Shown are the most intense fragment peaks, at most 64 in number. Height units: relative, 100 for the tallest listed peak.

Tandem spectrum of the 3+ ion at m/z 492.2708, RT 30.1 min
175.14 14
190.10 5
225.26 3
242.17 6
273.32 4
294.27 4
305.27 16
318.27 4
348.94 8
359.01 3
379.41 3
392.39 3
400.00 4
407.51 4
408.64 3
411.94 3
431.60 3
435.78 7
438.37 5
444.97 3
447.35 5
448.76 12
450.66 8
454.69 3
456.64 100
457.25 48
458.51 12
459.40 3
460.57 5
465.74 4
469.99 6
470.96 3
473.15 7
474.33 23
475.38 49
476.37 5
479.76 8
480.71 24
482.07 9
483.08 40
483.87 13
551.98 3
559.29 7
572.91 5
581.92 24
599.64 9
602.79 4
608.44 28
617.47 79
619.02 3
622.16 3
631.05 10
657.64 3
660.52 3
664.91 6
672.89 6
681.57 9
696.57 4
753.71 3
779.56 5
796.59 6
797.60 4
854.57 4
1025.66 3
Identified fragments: 559.29 y5; 348.94 y6^2; 448.76 y8^2; 1025.66 y9; 581.92 y10^2; 617.47 y11^2; 681.57 y12^2; 779.56 b7; 458.51 b8^2; 664.91 b12^2; 608.44 b11^2 or y11-H2O^2
Suggested sequence: LQAHETVHEVALK - 99%
Chemical formula: C65H107N19O20
Calculated monoisotopic mass: 1473.7940 Da
Error: -2.3 ppm
Bond coverage: 8 of 12
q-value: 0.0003
Protein: Kinesin heavy chain isoform 5A (Kif5a, P33175)
Position in protein: 671-683
Organism: Mus musculus
Precursor neutral mass: 1473.791 Da

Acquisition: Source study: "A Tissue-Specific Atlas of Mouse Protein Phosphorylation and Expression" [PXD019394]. This one is from Mus musculus. The sample: run type: fraction series; material: brain; extract: whole proteome, in-gel tryptic digest; fraction: 4. Digestion enzyme: trypsin. Instrument used: LTQ Orbitrap. Fragmentation used: CID. MS2 resolution: low (0.5 m/z tolerance).